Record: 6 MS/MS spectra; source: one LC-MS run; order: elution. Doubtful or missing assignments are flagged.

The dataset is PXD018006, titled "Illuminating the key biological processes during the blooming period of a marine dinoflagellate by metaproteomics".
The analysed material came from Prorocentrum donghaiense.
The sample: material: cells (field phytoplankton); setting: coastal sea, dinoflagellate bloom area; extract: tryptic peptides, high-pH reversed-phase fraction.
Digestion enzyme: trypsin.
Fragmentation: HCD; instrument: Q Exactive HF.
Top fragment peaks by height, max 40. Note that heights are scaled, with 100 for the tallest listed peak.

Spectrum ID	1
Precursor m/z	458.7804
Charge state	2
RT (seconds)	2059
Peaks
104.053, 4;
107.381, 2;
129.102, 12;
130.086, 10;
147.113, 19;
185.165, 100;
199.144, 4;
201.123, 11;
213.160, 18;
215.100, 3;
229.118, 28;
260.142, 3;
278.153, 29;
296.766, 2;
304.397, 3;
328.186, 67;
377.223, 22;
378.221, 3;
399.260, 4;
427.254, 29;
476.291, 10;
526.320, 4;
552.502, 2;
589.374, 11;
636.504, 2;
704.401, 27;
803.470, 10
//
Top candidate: IVDIVVMK (confidence 0.99)
Explained peaks:
mz,ion
104.053,immonium M
129.102,y1-H2O
130.086,y1-NH3
147.113,y1
185.165,a2
199.144,VV internal
201.123,DI-CO internal
213.160,b2
229.118,DI internal
260.142,y2-H2O
278.153,y2
328.186,b3
377.223,y3
427.254,VDIV internal
476.291,y4
589.374,y5
704.401,y6
803.470,y7

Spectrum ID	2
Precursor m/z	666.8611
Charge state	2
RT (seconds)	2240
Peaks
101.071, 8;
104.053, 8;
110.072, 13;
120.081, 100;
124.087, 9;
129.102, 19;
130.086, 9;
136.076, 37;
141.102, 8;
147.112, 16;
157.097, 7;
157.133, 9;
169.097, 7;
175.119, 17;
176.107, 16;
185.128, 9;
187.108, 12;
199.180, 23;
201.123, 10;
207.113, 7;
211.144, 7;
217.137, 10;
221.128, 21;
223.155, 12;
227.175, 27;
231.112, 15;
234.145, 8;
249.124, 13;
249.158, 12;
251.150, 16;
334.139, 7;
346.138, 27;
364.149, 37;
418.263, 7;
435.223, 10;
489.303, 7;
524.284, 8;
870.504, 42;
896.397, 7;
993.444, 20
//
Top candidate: YADIPNGLAALSK (confidence 0.45); YADIPNGLAAISK (confidence 0.45)
I/L variants: identical fragment masses.
Explained peaks for the first candidate:
mz,ion
129.102,y1-H2O
130.086,y1-NH3
136.076,immonium Y
147.112,y1
207.113,a2
234.145,y2
418.263,y4
489.303,y5
524.284,PNGLAA internal
870.504,y9

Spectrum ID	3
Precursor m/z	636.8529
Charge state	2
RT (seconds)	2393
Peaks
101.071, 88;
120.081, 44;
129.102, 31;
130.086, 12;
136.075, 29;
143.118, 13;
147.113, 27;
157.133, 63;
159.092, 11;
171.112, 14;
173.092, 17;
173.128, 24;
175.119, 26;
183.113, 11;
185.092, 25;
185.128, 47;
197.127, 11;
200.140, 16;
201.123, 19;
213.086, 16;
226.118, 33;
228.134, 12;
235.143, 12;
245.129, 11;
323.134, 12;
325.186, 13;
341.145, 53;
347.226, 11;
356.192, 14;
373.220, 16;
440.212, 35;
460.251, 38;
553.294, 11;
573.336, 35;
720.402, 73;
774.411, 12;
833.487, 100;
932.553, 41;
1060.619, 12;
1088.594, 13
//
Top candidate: DPQVLFLSPTR (confidence 0.99)
Explained peaks:
mz,ion
101.071,immonium Q
120.081,immonium F
173.128,LS-CO internal
175.119,y1
183.113,LS-H2O internal
185.092,a2
200.140,QV-CO internal
201.123,LS internal
213.086,b2
226.118,PQ internal
228.134,QV internal
323.134,b3-H2O
325.186,PQV internal
341.145,b3
356.192,y3-NH3
373.220,y3
440.212,b4
460.251,y4
553.294,b5
573.336,y5
720.402,y6
833.487,y7
932.553,y8
1060.619,y9

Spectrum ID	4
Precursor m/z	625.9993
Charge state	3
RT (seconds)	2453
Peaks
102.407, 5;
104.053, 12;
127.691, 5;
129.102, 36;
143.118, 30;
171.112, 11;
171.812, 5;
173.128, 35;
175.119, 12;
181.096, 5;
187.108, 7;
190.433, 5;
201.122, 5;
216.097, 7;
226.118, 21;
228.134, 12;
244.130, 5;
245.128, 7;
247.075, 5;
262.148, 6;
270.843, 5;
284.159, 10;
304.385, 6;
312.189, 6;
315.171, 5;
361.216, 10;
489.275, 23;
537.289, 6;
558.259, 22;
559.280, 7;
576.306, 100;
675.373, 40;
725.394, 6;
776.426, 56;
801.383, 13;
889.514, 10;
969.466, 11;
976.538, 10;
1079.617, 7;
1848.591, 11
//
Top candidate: DKPTIMDVSLTVSQVSR (confidence 0.99)
Explained peaks:
mz,ion
104.053,immonium M
173.128,SL-CO internal
175.119,y1
187.108,VS internal
201.122,SL internal
216.097,SQ internal
226.118,b2-H2O
228.134,QV internal
244.130,b2
245.128,y2-NH3
247.075,MD internal
262.148,y2
312.189,PTI internal
361.216,y3
489.275,y4
558.259,PTIMD internal
559.280,y5-NH3
576.306,y5
675.373,y6
776.426,y7
801.383,b7
889.514,y8
969.466,b9-H2O
976.538,y9

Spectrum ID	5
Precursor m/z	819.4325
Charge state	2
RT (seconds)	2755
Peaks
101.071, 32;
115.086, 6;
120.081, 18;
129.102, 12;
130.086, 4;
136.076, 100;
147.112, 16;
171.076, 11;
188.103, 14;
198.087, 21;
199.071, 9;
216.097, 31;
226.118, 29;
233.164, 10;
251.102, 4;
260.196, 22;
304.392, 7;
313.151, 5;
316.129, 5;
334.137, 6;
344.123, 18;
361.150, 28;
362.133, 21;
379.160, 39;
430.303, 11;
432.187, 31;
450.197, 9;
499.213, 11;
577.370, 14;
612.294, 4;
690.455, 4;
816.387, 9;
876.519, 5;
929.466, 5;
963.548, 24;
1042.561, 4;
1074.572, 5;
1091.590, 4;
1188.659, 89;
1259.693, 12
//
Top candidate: QSYAPQSGEIFGILK (confidence 0.99)
Explained peaks:
mz,ion
101.071,a1
120.081,immonium F
129.102,y1-H2O
130.086,y1-NH3
136.076,immonium Y
147.112,y1
188.103,a2
198.087,b2-H2O
199.071,b2-NH3
216.097,b2
226.118,PQ internal
251.102,SY internal
260.196,y2
313.151,PQS internal
361.150,b3-H2O
362.133,b3-NH3
379.160,b3
430.303,y4
432.187,b4-H2O
450.197,b4
499.213,PQSGE internal
577.370,y5
612.294,PQSGEI internal
690.455,y6
876.519,y8
963.548,y9
1074.572,y10-NH3
1188.659,y11
1259.693,y12

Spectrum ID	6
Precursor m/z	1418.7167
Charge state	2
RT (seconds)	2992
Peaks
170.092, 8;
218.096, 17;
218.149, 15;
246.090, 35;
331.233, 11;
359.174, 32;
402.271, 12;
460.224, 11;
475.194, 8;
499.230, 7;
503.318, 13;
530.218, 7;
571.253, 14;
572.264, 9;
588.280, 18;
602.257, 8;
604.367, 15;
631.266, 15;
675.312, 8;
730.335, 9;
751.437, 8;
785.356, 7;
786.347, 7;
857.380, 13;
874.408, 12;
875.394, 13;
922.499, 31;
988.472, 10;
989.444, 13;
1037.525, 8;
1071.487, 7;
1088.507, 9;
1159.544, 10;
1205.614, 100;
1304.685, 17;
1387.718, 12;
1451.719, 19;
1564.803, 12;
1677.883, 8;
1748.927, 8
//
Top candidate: NMITGASQADVALIM[Oxidation]VPADGNFTTAIAK (confidence 0.99)
Explained peaks:
mz,ion
218.096,a2
218.149,y2
246.090,b2
331.233,y3
359.174,b3
402.271,y4
460.224,b4
499.230,b5-H2O
503.318,y5
571.253,b6-NH3
588.280,b6
602.257,PADGNF internal
604.367,y6
675.312,b7
751.437,y7
785.356,b8-H2O
786.347,b8-NH3
857.380,b9-NH3
874.408,b9
922.499,y9
989.444,b10
1037.525,y10
1088.507,b11
1159.544,b12
1205.614,y12
1304.685,y13
1387.718,y14-CH4SO
1451.719,y14
1564.803,y15
1677.883,y16
1748.927,y17